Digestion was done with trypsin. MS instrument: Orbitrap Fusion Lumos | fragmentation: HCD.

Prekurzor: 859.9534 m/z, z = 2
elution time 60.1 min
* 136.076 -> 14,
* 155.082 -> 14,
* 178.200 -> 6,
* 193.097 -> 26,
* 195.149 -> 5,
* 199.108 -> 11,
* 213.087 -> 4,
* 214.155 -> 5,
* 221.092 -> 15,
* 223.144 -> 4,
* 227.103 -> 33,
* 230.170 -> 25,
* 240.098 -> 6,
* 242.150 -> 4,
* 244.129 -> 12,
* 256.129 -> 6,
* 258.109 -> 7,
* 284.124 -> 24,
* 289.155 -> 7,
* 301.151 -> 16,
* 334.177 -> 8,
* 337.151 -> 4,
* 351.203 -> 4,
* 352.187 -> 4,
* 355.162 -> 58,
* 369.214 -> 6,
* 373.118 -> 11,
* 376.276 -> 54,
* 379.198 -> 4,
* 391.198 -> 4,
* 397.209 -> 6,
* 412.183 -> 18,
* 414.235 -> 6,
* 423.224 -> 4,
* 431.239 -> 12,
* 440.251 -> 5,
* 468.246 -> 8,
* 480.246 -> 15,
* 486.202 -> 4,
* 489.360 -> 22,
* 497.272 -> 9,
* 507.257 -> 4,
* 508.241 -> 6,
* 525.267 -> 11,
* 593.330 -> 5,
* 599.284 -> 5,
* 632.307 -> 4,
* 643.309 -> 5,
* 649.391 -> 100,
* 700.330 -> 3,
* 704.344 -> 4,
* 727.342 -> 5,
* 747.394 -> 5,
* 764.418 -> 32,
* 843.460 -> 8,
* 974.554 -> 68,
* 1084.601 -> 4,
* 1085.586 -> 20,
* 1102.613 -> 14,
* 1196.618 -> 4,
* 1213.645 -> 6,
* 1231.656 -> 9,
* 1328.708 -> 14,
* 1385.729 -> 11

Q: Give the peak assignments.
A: [(376.276, "y1"), (489.360, "y2"), (649.391, "y3"), (764.418, "y4"), (974.554, "y6"), (1102.613, "y7"), (1231.656, "y8"), (1328.708, "y9"), (1385.729, "y10"), (221.092, "b2"), (334.177, "b3"), (391.198, "b4"), (747.394, "y4-NH3"), (843.460, "y5-H2O"), (1084.601, "y7-H2O"), (1085.586, "y7-NH3"), (1213.645, "y8-H2O"), (599.284, "b6-H2O"), (727.342, "b7-H2O"), (193.097, "a2"), (155.082, "GP internal"), (199.108, "PE-CO internal"), (213.087, "PD internal"), (214.155, "QL-CO internal"), (227.103, "PE internal"), (240.098, "EQ-H2O internal"), (242.150, "QL internal"), (258.109, "EQ internal"), (284.124, "GPE internal"), (337.151, "PEQ-H2O internal"), (355.162, "PEQ internal"), (373.118, "PDC[+57.0215] internal"), (397.209, "LGPE internal"), (412.183, "GPEQ internal"), (468.246, "PEQL internal"), (486.202, "LPDC[+57.0215] internal"), (136.076, "immonium Y"), (230.170, "whole tag")]

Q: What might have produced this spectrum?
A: GYLGPEQLPDC[+57.0215]LK[+229.1629]
Estimated confidence: 0.99
Competing matches: none close

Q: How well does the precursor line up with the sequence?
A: Theory gives m/z 859.9529; the error is then +0.6 ppm.